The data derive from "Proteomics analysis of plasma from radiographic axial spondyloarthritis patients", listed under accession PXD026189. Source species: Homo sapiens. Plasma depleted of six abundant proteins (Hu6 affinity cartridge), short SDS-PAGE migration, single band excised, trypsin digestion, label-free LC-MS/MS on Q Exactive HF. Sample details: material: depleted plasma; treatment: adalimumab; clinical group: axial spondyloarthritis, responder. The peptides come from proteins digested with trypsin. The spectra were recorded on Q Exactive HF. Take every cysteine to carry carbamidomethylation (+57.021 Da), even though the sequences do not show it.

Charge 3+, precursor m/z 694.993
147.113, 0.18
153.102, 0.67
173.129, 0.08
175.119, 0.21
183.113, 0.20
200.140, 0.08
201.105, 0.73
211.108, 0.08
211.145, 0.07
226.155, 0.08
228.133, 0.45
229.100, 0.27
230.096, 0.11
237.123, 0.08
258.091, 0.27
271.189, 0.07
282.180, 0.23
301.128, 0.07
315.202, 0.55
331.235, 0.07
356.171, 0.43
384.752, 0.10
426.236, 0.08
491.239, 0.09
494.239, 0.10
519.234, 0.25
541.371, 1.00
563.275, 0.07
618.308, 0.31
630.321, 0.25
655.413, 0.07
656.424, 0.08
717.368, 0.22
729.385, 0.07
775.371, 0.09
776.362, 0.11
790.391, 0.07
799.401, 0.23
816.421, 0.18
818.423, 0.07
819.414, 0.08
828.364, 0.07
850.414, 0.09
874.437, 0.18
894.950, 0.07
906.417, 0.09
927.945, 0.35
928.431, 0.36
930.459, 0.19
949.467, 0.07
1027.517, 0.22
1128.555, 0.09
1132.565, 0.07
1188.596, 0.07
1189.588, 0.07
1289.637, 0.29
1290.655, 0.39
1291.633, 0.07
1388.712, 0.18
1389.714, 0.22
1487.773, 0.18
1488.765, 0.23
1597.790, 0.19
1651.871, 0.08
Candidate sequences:
* PMPCPKEDTPNSVWEPAK | 99%
Elemental formula: C91H139N23O29S2; Monoisotopic mass: 2081.9550 Da; Protein match: Complement C1s subcomponent (C1S, P09871); Protein positions: 291-308; Order not fixed by the main ion series: P1-M2, P3-C4, P5-K6, E7-D8, W14-E15, P16-A17
Fragment ions: y1 at 147.113; y2-H2O at 200.140; a2 at 201.105; b2 at 229.100; y3 at 315.202; b6++ at 356.171; y4-H2O at 426.236; y5 at 630.321; y6 at 729.385; y14-H2O++ at 790.391; y14++ at 799.401; y7 at 816.421; y16++ at 927.945; y8 at 930.459; y9 at 1027.517; y10 at 1128.555; y14 at 1597.790